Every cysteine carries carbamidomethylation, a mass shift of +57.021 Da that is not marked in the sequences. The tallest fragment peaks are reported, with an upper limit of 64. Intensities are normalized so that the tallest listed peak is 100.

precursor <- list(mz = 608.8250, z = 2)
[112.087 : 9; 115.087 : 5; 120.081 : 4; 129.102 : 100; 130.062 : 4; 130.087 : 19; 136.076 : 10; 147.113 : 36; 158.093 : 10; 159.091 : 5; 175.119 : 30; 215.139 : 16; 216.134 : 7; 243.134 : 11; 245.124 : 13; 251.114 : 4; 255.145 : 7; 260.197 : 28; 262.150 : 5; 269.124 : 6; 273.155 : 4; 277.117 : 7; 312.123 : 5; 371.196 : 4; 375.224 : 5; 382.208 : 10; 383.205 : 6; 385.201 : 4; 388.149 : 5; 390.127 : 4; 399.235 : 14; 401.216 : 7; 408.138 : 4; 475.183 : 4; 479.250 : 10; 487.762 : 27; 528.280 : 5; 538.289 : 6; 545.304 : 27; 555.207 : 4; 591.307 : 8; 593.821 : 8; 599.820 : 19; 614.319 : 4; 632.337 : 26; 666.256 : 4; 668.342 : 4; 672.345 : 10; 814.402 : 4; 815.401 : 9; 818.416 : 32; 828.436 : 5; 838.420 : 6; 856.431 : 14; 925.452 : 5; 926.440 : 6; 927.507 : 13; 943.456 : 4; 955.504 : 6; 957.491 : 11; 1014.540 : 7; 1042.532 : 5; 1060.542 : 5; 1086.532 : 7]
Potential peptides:
1. LERWSPSVSR [confident, 99%]
Calculated mass: 1215.6360 Da
Bond coverage: 8 of 9
Order not shown by the fragments: L1-E2
Ion assignments: y1 = 175.119; y2 = 262.150; y5 = 545.304; y5 2+ = 273.155; y6 = 632.337; y7 = 818.416; y8 2+ = 487.762; b2 = 243.134; b3 = 399.235; b5 = 672.345; b6 2+ = 385.201; b7 = 856.431; b8 = 955.504; b9 = 1042.532; y1-NH3 = 158.093; y2-NH3 = 245.124; y5-NH3 = 528.280; y8-NH3 = 957.491; y8-NH3 2+ = 479.250; y9-NH3 = 1086.532; b3-NH3 = 382.208; b7-H2O = 838.420; a2 = 215.139; a7 = 828.436; a8 = 927.507; a9 = 1014.540; parent-H2O 2+ = 599.820; imm. R-NH3 = 112.087; imm. W = 159.091
Probably mixed in: GSKQFEYDIK (2+), giving y1 = 147.113; y2 = 260.197; y3 = 375.224; b4 = 401.216; y4 = 538.289; y6 = 814.402

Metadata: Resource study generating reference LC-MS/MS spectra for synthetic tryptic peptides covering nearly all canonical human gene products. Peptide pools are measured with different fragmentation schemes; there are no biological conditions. Experimental condition: run type: standard. Peptides were fragmented with HCD. These are synthetic peptides, not a digest.